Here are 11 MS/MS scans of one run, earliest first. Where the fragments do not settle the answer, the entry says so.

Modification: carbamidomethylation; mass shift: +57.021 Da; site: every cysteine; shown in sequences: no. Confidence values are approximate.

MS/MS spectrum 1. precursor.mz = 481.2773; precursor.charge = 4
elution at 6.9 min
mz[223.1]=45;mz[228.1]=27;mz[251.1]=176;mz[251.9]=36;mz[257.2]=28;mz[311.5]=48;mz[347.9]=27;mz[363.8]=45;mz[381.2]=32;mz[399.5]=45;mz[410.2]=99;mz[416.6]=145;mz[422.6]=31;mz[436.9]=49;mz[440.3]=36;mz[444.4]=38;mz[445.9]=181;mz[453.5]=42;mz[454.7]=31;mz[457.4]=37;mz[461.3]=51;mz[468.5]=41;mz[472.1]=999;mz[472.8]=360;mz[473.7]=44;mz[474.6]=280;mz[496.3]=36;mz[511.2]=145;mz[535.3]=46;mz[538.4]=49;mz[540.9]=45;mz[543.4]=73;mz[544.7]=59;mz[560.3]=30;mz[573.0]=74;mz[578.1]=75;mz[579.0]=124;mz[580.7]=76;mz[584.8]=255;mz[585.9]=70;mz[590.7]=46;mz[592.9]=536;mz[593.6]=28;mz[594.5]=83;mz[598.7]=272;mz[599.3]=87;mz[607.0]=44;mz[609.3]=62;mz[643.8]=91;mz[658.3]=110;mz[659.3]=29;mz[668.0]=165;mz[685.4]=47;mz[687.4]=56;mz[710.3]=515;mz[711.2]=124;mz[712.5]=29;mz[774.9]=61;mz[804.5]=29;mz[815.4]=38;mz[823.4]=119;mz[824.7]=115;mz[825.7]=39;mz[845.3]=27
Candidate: AVSREDSVKPGAHLTVKK - about even, 60%
Measured neutral mass: 1921.080 Da
Fragment matches: 584.8 (y16+++), 543.4 (b5), 658.3 (b6), 599.3 (b12++), 668.0 (b13++), 445.9 (b13+++), 824.7 (b16++), 592.9 (b17+++), 659.3 (b6 M+1)

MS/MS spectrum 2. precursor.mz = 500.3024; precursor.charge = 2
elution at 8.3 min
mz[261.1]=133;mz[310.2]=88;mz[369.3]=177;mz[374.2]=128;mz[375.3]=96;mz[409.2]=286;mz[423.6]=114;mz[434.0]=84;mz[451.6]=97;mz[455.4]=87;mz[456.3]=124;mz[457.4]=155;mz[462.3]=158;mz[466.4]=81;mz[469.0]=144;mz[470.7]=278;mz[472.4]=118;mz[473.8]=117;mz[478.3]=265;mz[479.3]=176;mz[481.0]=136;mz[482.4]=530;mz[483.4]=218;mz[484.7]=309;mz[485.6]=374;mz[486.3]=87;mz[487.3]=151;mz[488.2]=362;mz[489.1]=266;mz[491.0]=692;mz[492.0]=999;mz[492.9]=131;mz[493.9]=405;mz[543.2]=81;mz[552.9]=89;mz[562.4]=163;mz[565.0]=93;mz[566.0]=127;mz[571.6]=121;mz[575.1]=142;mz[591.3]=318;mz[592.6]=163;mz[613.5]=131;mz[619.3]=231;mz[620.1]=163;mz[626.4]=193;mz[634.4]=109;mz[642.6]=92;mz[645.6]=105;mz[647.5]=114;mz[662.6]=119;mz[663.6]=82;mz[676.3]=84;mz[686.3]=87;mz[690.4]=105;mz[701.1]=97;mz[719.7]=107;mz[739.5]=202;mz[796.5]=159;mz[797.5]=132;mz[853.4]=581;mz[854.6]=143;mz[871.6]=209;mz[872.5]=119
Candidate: RVIEQLGGK - about even, 55%
Measured neutral mass: 998.590 Da
Fragment matches: 261.1 (y3), 374.2 (y4), 369.3 (b3), 626.4 (b5), 739.5 (b6), 796.5 (b7), 853.4 (b8), 491.0 (prec-H2O++), 854.6 (b8 M+1)

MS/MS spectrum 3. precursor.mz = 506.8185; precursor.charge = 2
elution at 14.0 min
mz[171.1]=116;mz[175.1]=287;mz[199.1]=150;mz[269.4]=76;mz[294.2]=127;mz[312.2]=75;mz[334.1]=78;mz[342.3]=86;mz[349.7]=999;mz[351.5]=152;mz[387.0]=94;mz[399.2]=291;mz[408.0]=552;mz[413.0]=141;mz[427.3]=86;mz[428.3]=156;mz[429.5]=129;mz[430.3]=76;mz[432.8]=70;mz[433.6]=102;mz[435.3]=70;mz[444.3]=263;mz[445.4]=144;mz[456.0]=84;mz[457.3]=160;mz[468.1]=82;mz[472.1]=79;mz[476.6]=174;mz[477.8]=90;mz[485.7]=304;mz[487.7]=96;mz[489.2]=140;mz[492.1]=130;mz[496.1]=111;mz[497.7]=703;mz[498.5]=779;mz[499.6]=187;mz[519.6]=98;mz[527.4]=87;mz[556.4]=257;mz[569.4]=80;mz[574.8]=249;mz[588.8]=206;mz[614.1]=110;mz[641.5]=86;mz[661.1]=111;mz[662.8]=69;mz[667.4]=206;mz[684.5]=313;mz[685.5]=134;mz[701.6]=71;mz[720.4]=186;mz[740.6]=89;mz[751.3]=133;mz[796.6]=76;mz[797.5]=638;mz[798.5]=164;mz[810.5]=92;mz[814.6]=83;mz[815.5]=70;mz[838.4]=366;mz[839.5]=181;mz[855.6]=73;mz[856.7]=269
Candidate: VVLQELRR - more likely than not, 70%
Measured neutral mass: 1011.622 Da
Fragment matches: 175.1 (y1), 444.3 (y3), 701.6 (y5), 351.5 (y5++), 814.6 (y6), 408.0 (y6++), 457.3 (y7++), 199.1 (b2), 312.2 (b3), 569.4 (b5), 838.4 (b7), 427.3 (y3-NH3), 796.6 (y6-H2O), 294.2 (b3-H2O), 171.1 (a2), 497.7 (prec-H2O++), 839.5 (b7 M+1)

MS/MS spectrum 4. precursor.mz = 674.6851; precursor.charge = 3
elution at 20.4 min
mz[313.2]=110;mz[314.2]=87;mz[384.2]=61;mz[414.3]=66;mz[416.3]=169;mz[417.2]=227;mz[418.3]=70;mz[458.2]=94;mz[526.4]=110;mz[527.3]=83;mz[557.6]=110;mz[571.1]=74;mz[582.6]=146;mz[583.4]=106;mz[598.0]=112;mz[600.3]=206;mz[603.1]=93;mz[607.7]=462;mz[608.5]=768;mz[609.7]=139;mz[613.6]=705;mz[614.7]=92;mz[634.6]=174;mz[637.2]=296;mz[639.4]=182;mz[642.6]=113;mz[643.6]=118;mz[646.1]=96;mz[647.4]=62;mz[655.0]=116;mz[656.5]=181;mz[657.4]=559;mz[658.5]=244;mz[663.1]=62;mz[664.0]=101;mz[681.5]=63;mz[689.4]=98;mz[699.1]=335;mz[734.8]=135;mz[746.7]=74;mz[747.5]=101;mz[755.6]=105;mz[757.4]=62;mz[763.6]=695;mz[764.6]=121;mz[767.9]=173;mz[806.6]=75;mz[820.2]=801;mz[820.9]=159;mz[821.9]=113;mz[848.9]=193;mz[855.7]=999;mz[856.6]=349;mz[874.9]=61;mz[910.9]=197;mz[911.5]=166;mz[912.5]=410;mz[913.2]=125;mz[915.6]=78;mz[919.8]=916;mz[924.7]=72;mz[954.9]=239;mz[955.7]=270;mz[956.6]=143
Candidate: IAQALEELRSQHDEQVR - almost certain, 99%
Protein: Lamin B2 (Lmnb2, D3ZLC1)
Protein's organism: Rattus norvegicus
Measured neutral mass: 2021.033 Da
Order not shown by the fragments: L8-S10, Q11-H12, E14-Q15
Fragment matches: 646.1 (y5), 911.5 (y7), 634.6 (y10++), 699.1 (y11++), 763.6 (y12++), 820.2 (y13++), 855.7 (y14++), 919.8 (y15++), 613.6 (y15+++), 954.9 (y16++), 313.2 (b3), 746.7 (b13++), 874.9 (b15++), 924.7 (b16++), 915.6 (b16-H2O++)

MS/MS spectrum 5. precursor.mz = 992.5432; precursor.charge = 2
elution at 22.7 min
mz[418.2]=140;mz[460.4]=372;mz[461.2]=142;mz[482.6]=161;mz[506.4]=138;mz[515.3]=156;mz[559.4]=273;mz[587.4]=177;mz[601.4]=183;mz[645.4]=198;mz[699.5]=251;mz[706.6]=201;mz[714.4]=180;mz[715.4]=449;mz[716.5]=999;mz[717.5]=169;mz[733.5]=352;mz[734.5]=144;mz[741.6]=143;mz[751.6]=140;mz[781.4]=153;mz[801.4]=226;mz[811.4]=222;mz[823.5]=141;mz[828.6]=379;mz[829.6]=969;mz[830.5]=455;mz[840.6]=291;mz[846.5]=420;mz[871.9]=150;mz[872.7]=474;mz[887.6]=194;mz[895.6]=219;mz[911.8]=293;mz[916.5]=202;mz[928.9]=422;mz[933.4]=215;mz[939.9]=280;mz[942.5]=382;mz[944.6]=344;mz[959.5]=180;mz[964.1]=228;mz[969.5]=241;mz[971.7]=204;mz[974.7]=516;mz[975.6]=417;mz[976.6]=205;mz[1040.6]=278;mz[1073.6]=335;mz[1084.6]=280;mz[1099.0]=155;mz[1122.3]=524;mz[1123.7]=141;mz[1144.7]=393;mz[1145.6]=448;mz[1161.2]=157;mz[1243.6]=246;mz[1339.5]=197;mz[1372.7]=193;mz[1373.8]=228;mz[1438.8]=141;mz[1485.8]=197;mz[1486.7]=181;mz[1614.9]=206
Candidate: KLKELEVAEGGGQVELER - almost certain, 99%
Protein: Hsp90 co-chaperone Cdc37 (Cdc37, Q63692)
Protein's organism: Rattus norvegicus
Measured neutral mass: 1983.072 Da
Order not shown by the fragments: G11-Q13, E15-R18
Fragment matches: 645.4 (y5), 887.6 (y8), 944.6 (y9), 1073.6 (y10), 1144.7 (y11), 1243.6 (y12), 1372.7 (y13), 1485.8 (y14), 1614.9 (y15), 871.9 (y16++), 928.9 (y17++), 741.6 (b6), 840.6 (b7), 1040.6 (b9), 1438.8 (b14), 823.5 (b7-NH3), 1486.7 (y14 M+1)

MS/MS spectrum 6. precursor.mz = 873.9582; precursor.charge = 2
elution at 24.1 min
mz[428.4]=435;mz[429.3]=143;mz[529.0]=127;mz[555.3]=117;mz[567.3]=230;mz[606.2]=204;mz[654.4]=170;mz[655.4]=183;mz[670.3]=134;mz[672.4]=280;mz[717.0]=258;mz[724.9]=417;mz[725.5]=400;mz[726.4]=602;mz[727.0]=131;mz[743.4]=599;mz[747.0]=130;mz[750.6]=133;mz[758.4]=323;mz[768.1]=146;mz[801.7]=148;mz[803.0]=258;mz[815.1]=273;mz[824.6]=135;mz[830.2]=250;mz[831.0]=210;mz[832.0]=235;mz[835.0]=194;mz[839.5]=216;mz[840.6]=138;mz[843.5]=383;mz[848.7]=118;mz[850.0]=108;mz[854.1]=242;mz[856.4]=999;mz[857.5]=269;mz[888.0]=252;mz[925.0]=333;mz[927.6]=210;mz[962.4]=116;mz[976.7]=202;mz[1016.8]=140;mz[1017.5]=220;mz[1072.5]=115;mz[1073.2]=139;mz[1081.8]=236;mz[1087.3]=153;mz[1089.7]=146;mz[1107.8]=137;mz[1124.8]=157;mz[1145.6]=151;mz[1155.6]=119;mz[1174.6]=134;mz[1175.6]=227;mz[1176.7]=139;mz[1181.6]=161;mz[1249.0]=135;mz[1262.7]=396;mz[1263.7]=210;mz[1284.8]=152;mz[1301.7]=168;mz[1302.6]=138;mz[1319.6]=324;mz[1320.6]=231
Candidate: IVSNASSTTNCLAPLAK - highly likely, 90%
Protein: glyceraldehyde-3-phosphate dehydrogenase (phosphorylating) (A0ABK0L5J2)
Protein's organism: Rattus norvegicus
Measured neutral mass: 1745.902 Da
Order not shown by the fragments: I1-V2, S3-A5, S7-A13, P14-K17
Fragment matches: 428.4 (y4), 1175.6 (y11), 1262.7 (y12), 768.1 (y15++), 1319.6 (b13), 555.3 (b6-NH3), 743.4 (b8-NH3), 843.5 (b9-H2O), 1301.7 (b13-H2O), 429.3 (y4 M+1), 1176.7 (y11 M+1), 1263.7 (y12 M+1), 1320.6 (b13 M+1)

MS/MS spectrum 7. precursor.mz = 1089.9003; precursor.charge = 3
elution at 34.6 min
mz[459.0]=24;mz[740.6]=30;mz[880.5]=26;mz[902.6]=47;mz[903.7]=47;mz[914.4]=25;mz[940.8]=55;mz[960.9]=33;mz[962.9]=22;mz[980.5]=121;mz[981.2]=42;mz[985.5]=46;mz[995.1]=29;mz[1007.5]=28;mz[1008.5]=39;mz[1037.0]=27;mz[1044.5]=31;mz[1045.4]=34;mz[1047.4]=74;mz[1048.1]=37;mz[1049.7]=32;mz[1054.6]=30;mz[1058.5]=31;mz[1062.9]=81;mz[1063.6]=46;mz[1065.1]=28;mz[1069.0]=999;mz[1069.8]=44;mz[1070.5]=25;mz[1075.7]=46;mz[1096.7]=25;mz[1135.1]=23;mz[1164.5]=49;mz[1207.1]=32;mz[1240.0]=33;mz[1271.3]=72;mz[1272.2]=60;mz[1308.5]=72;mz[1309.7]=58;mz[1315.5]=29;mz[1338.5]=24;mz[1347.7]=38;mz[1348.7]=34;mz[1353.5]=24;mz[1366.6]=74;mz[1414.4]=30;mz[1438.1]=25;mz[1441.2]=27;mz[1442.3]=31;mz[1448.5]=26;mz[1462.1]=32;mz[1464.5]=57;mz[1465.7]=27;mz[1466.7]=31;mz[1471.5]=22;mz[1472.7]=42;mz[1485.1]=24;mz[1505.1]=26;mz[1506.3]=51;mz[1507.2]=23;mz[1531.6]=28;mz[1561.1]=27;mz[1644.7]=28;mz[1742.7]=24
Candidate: SVVLM(ox)SHLGRPDGVPM(ox)PDKYSLEPVAAELK - highly likely, 90%
Protein: Phosphoglycerate kinase 1 (Pgk1, P16617)
Protein's organism: Rattus norvegicus
Measured neutral mass: 3266.679 Da
Order not shown by the fragments: S1-G9, P11-D12, G13-K30
Fragment matches: 980.5 (y18++), 1164.5 (y21++), 1096.7 (b10), 1308.5 (b12), 1309.7 (b12 M+1)

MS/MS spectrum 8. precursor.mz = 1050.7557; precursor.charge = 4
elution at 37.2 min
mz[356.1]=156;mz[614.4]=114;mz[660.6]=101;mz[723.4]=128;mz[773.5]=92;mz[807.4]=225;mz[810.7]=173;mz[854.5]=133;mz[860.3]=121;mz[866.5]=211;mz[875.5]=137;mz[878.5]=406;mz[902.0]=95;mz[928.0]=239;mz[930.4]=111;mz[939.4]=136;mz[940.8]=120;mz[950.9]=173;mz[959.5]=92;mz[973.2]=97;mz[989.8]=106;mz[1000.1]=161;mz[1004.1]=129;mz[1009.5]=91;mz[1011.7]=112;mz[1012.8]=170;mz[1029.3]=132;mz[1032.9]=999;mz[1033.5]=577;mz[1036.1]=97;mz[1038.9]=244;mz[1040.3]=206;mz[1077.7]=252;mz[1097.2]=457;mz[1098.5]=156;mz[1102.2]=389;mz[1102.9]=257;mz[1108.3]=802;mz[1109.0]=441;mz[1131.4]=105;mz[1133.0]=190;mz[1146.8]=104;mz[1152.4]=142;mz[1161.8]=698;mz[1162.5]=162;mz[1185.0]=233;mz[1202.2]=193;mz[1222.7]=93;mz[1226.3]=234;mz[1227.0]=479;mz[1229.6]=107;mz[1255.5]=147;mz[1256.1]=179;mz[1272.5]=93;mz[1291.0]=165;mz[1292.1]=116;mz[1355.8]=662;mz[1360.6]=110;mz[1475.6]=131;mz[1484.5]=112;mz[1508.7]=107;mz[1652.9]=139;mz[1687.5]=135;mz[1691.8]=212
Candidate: STVFKTTIPEEEEEEEEEPIGVAIEEERFHQQGTPR - highly likely, 90%
Protein: Lamin-B1 (Lmnb1, G3V7U4)
Protein's organism: Rattus norvegicus
Measured neutral mass: 4198.994 Da
Order not shown by the fragments: S1-F4, K5-I8, P9-E11, E18-E26, E27-R28, F29-R36
Fragment matches: 1255.5 (y10), 1097.2 (y19++), 1161.8 (y20++), 1226.3 (y21++), 1291.0 (y22++), 1484.5 (y25++), 1108.3 (y28+++), 1256.1 (y32+++), 878.5 (b8), 875.5 (b15++), 1077.7 (b28+++), 356.1 (y3-NH3), 1652.9 (y28-H2O++), 1032.9 (y18++ or y26+++)

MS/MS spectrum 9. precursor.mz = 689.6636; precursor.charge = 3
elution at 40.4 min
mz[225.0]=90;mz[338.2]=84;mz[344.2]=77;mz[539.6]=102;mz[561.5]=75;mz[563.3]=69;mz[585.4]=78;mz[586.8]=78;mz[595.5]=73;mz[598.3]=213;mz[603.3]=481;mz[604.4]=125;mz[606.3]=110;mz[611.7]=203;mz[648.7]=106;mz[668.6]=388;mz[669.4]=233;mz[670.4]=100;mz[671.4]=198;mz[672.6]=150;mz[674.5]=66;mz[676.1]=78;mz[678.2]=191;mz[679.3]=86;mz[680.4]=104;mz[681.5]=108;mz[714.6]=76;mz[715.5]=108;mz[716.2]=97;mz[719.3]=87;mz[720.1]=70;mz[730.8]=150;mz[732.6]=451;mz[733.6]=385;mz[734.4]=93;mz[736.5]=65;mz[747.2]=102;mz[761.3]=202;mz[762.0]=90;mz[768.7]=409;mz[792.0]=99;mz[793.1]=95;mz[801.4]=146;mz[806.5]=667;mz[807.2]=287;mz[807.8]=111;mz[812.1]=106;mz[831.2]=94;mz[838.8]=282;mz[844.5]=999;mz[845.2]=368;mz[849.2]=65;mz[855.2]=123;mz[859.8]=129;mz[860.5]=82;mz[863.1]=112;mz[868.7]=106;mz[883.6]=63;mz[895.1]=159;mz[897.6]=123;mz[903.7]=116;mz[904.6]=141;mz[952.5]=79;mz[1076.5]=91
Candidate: DDDKLTEEEFIEGTLANK - almost certain, 99%
Protein: Recoverin (Rcvrn, Q8VH47)
Protein's organism: Rattus norvegicus
Measured neutral mass: 2065.969 Da
Order not shown by the fragments: D1-E8, E9-F10, A16-K18
Fragment matches: 603.3 (y6), 845.2 (y8), 561.5 (y10++), 611.7 (b10++), 668.6 (b11++), 761.3 (b13++), 812.1 (b14++), 868.7 (b15++), 585.4 (y6-H2O), 895.1 (b16-H2O++), 732.6 (b12++ or y7), 604.4 (y6 M+1)

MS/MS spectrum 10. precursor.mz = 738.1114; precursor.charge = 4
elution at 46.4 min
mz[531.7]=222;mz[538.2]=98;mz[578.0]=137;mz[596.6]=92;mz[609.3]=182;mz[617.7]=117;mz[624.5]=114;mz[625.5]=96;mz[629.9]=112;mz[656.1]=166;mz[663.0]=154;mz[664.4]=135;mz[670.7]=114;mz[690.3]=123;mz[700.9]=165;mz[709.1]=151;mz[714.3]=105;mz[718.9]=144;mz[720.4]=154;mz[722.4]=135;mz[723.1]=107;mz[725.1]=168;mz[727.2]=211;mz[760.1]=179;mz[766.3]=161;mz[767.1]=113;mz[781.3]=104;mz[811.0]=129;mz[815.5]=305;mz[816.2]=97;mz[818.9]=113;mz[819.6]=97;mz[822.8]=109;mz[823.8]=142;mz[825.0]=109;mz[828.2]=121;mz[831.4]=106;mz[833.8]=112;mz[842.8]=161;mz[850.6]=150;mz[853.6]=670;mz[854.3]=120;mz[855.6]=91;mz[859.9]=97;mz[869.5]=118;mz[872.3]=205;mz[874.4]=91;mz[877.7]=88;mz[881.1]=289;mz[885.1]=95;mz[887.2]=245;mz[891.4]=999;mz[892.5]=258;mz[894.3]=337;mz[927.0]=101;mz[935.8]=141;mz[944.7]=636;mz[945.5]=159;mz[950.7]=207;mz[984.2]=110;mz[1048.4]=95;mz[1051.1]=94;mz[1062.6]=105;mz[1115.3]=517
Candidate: YDLDFKSPDDASRYITPDQLADLYK - almost certain, 99%
Measured neutral mass: 2948.416 Da
Order not shown by the fragments: Y1-D2, F5-S7, P8-D10, A11-R13, Y14-I15, P17-D18, D22-K25
Fragment matches: 538.2 (y4), 609.3 (y5), 722.4 (y6), 850.6 (y7), 1062.6 (y9), 720.4 (y12++), 877.7 (y15++), 815.5 (y21+++), 853.6 (y22+++), 891.4 (y23+++), 869.5 (b7), 894.3 (b15++), 944.7 (b16++)

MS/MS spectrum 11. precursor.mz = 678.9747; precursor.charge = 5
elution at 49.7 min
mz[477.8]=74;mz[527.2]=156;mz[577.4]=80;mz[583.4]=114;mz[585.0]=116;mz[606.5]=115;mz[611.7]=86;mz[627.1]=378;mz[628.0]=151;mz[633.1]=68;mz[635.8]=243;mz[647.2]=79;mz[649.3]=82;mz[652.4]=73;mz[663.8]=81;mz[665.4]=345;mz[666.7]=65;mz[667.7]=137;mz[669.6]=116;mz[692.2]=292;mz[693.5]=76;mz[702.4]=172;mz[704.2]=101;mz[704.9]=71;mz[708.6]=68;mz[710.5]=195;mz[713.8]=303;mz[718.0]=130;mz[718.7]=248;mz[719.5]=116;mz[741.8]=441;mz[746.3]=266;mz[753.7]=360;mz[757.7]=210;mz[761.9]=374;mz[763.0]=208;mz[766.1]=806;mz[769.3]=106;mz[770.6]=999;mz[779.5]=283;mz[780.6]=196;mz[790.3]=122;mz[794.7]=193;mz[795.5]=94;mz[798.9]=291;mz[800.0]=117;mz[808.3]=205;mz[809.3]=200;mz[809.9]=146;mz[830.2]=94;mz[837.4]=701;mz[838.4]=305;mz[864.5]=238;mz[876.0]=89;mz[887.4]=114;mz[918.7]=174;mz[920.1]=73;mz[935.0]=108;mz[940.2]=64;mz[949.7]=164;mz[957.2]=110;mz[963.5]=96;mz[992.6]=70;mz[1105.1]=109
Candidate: ISLPLPNFSSLNLRETNLESLPLVDTHSKR - highly likely, 90%
Protein: Vimentin (Vim, P31000)
Protein's organism: Rattus norvegicus
Measured neutral mass: 3389.837 Da
Order not shown by the fragments: I1-F8, S9-L11, N12-R14, E15-E19, S20-T26, H27-R30
Fragment matches: 527.2 (y4), 627.1 (y11++), 920.1 (y16++), 741.8 (y19+++), 837.4 (y22+++), 864.5 (b8-H2O), 940.2 (b17-H2O++)

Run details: The biological source of the sample is Rattus norvegicus. The study asks how elevated intraocular pressure changes the retina proteome in a rat model of glaucoma. Ocular hypertension was induced in male retired breeder Brown Norway rats by hypertonic saline injection into an episcleral vein, and retinae were collected three weeks later. These were compared with normotensive control retinae by label-free shotgun proteomics, with selected proteins verified by targeted PRM. Sample conditions: strain: Brown Norway; material: retina; health: ocular hypertension; treatment: hypertonic saline episcleral vein injection; time: 3 weeks after ocular hypertension. Protease used: trypsin. Measured on LTQ Orbitrap Velos. Fragments were measured at unit resolution, so match them within 0.5 m/z.